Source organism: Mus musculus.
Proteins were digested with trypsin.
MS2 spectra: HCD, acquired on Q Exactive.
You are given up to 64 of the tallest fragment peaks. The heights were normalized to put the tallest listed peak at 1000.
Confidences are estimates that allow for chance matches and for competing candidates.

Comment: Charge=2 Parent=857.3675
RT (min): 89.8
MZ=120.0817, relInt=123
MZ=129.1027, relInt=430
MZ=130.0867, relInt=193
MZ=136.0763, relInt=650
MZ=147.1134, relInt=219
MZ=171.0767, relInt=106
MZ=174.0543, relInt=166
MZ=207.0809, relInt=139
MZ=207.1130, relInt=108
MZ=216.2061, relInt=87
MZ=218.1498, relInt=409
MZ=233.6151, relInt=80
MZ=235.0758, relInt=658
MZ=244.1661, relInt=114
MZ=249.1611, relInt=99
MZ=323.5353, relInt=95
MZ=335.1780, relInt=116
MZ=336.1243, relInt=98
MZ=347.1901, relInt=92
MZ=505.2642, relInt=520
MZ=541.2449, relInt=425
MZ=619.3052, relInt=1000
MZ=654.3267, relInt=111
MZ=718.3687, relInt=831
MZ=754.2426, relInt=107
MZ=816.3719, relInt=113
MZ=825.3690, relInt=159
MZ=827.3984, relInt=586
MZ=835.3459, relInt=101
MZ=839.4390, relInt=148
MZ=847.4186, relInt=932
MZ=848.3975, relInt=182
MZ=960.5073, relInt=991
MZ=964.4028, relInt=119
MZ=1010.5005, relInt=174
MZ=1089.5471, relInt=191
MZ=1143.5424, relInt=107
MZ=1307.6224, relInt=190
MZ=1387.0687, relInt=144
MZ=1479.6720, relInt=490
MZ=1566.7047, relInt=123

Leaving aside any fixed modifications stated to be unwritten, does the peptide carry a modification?
Yes, it carries oxidation on M1 and dioxidation on W5.

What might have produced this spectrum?
  M(+15.99)SGDW(+31.99)ELEVNGTEAK [highly likely]

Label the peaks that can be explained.
129.1027: y1-18
130.0867: y1-17
147.1134: y1
171.0767: b2-64
207.0809: a2
218.1498: y2
235.0758: b2
347.1901: y3
505.2642: y5
619.3052: y6
718.3687: y7
754.2426: b6
825.3690: parent-64^2
847.4186: y8
960.5073: y9
1089.5471: y10
1307.6224: y11
1479.6720: y13
1566.7047: y14